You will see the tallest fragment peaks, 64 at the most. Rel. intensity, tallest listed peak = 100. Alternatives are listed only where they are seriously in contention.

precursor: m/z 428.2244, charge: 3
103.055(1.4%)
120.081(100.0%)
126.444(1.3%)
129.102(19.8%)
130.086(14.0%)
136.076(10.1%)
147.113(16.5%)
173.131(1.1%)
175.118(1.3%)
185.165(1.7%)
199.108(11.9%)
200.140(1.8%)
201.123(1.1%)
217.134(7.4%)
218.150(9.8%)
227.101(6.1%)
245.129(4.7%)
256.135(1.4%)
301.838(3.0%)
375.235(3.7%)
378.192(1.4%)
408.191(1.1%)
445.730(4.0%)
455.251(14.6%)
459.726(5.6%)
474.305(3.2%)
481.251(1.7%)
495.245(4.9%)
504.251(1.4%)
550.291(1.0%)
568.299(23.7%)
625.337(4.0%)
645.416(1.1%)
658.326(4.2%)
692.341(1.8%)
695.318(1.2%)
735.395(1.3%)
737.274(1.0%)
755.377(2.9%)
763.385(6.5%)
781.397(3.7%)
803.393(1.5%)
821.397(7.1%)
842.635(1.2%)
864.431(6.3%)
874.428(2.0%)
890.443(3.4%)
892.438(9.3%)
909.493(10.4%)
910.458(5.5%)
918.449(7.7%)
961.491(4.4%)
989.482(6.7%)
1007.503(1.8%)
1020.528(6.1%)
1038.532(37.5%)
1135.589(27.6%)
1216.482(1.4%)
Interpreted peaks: 120.081 [immonium F], 129.102 [y1-H2O], 130.086 [y1-NH3], 136.076 [immonium Y], 147.113 [y1], 199.108 [PE-CO internal], 200.140 [y2-H2O], 201.123 [y2-NH3], 217.134 [a2], 218.150 [y2], 227.101 [PE internal], 245.129 [b2], 256.135 [y4-NH3²⁺], 378.192 [b7²⁺], 408.191 [PFY internal], 455.251 [y8²⁺], 568.299 [y10²⁺], 625.337 [y5], 658.326 [b6], 755.377 [b7], 909.493 [y8], 1020.528 [y9-H2O], 1038.532 [y9], 1135.589 [y10]
Putative IDs: {"FPEGARPFYAK": "99%"}
Formula: C62H87N15O15 | Backbone bonds with an ion: 7 of 10 | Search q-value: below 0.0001 | Protein match: Aspartate--tRNA ligase, cytoplasmic (SMACR_00193, A0A8S9A0Y6) | Measured neutral mass: 1281.651 Da

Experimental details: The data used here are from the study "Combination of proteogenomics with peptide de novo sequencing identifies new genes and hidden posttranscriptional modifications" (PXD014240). Species sampled: Sordaria macrospora. Sample conditions: strain: R19027 (wild type); genotype: wild type; genome: PRJNA391581; material: mycelium; time: 7 days; medium: BMM liquid medium; method: trypsin digestion, pH 8. The enzyme used for digestion was trypsin.